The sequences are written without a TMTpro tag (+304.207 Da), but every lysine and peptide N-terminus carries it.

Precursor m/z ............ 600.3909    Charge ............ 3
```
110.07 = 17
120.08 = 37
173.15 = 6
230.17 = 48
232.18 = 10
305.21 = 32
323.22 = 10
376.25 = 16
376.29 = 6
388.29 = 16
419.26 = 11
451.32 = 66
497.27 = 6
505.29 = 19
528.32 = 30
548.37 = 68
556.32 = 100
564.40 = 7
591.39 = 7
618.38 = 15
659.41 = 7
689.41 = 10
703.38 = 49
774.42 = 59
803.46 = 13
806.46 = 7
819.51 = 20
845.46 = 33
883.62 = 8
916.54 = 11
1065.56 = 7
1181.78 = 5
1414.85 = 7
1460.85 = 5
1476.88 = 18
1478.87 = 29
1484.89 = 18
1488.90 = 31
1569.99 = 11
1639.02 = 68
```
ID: AEIANIKK
Assignment confidence: 99%
Error: +0.6 ppm
Explained intensity: 21%
Backbone bonds with an ion: 7 of 7
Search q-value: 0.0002
Protein: Keratin, type II cytoskeletal 1b (Krt77, Q6IFZ6)
Peak identities:
451.32 → y1
883.62 → y2
1181.78 → y5
591.39 → y5^2
376.25 → b1
505.29 → b2
618.38 → b3
689.41 → b4
803.46 → b5
916.54 → b6
305.21 → tag ion

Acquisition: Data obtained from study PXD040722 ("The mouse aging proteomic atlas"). Biological source: Mus musculus. Conditions of this sample: strain: C57BL/6J; genotype: wild type; mixed in run: ages 6, 15, 24 and 30 months. Digestion enzyme: trypsin. The data come from Orbitrap Fusion Lumos.